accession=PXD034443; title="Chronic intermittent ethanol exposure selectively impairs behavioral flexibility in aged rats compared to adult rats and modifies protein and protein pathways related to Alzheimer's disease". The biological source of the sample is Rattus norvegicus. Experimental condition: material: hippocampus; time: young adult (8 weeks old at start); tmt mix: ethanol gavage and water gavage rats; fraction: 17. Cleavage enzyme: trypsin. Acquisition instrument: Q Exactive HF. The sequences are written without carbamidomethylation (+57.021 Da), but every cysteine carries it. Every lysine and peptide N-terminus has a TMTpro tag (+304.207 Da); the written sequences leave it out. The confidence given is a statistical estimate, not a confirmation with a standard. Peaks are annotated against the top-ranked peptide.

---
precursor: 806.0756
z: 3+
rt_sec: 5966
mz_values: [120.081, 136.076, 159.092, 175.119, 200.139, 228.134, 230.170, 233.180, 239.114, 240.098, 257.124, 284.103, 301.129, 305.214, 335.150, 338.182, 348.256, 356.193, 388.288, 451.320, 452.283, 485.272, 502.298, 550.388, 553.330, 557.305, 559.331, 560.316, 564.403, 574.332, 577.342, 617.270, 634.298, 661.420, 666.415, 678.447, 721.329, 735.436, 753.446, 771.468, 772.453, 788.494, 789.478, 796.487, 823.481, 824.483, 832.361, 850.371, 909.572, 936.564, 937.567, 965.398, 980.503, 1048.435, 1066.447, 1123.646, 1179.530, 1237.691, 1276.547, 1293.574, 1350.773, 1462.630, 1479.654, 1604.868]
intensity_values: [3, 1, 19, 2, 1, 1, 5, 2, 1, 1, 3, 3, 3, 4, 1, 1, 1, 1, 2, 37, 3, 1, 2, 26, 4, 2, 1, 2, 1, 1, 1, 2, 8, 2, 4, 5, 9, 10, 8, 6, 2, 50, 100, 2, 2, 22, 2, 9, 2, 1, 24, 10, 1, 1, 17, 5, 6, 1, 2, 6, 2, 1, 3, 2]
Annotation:
y1 175.119
y2 335.150
y5 634.298
y6 721.329
y7 850.371
y8 965.398
y9 1066.447
y10 1179.530
y11 1293.574
y12 1479.654
b1 452.283
b2 553.330
b3 666.415
b4 753.446
b5 824.483
b6 937.567
b7 1123.646
b8 1237.691
b9 1350.773
y5-17 617.270
y7-18 832.361
y9-18 1048.435
y11-17 1276.547
y12-17 1462.630
b4-18 735.436
a5 796.487
a6 909.572
internal NL-28 200.139
internal NL 228.134
internal WN 301.129
imm. F 120.081
imm. W 159.092
intact tag 305.214
Hits:
* FTLSALWNLTDESPTTCR: very high
Mods: only the fixed ones
Chemical formula: C100[13C]7H167N25[15N]2O34S
Mass error: -0.6 ppm
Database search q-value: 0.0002
Source protein: Zyg-11 family member B, cell cycle regulator (Zyg11b, F1M8P2)
Residues: 516-533
Taxon: Rattus norvegicus
Neutral mass: 2415.205 Da
Order taken from the database: P14-T16